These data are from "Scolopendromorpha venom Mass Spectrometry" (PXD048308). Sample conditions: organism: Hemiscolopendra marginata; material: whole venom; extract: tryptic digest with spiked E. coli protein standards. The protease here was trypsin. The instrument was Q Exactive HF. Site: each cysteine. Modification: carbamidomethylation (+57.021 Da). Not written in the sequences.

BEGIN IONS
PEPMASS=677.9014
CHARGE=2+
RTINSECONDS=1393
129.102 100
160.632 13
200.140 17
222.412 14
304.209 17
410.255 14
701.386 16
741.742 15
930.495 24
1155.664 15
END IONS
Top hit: AKLLDLHNKFR
Probability correct: 30%
Alternatives: AKILDIHNKFR - 30%
These differ only by I and L, which have the same mass.
Peak identities for the leading candidate: b2 200.140; y5 701.386; y9 1155.664